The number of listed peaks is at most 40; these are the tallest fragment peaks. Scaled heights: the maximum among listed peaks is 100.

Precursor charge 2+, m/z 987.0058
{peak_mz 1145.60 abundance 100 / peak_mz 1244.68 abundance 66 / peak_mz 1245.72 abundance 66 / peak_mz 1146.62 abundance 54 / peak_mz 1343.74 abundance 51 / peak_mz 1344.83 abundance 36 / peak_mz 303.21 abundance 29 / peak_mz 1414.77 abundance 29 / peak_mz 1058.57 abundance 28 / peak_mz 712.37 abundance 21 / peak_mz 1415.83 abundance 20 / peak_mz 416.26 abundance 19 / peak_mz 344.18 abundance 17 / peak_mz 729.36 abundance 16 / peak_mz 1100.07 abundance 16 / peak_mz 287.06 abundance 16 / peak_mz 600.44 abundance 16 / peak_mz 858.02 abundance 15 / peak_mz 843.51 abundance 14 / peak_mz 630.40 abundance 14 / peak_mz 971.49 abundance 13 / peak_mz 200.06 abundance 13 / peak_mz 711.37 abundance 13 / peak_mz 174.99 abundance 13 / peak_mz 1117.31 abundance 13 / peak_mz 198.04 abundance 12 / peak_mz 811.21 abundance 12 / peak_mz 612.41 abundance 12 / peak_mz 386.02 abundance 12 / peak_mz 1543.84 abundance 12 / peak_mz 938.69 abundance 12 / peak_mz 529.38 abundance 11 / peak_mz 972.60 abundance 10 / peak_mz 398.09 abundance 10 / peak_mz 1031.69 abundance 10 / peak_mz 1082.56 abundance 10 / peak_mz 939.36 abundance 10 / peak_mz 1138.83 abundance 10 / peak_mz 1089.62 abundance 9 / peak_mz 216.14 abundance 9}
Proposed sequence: GSAQSQAVVSSQNEALLGAR (prob. 0.99)
Calculated monoisotopic mass: 1971.9974 Da | Precursor mass error: -0.2 ppm | Bond coverage: 14 of 19 | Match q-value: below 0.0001 | From protein: Armadillo repeat containing, X-linked 4 (Armcx4, E9PWM3) | Protein's organism: Mus musculus | Order not shown by the fragments: G1-A3, S5-Q6, N13-E14, G18-A19
Annotation:
mz,ion
174.99,y1
303.21,y3
416.26,y4
529.38,y5
600.44,y6
843.51,y8
971.49,y9
1058.57,y10
1145.60,y11
1244.68,y12
1343.74,y13
1414.77,y14
216.14,b3
344.18,b4
630.40,b7
198.04,b3-18
612.41,b7-18
711.37,b8-18
712.37,b8-17 or y7-17
729.36,b8 or y7
972.60,y9+i
1146.62,y11+i
1344.83,y13+i
1415.83,y14+i

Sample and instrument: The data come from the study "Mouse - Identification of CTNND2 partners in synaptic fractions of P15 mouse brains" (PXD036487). Biological source: Mus musculus. Recorded for this sample: strain: Swiss; material: brain synaptic membrane fraction; time: postnatal day 15. The proteins were cleaved with trypsin. Instrument: Orbitrap Fusion (fragmentation by HCD). Expect fragment mass errors of up to 0.5 m/z.